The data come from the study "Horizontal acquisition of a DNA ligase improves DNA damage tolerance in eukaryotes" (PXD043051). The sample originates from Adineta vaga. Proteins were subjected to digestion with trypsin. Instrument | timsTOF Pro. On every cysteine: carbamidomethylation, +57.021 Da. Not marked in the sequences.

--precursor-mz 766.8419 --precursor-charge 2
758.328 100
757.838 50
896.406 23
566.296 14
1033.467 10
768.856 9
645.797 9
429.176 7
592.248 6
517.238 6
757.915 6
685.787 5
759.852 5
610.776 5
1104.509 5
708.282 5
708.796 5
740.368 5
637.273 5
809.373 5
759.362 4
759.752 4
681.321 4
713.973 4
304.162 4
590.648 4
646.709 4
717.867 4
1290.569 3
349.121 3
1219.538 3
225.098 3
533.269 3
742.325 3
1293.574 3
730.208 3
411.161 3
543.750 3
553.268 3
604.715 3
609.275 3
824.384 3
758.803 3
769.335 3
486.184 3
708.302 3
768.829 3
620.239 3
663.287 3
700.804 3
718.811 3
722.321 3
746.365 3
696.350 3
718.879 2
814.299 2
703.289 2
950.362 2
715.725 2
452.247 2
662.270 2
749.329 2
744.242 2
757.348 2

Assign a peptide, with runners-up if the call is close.
QNADAHSQDYVER
How sure: 99%

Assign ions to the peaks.
225.10 b2-H2O; 304.16 y2; 411.16 b4-H2O; 429.18 b4; 517.24 y8++; 543.75 y9-H2O++; 566.30 y4; 609.28 a6; 620.24 b6-NH3; 637.27 b6; 645.80 y11++; 681.32 y5; 757.84 prec-H2O++; 758.33 prec-NH3++; 809.37 y6; 896.41 y7; 950.36 b9-NH3; 1033.47 y8; 1104.51 y9; 1219.54 y10; 1290.57 y11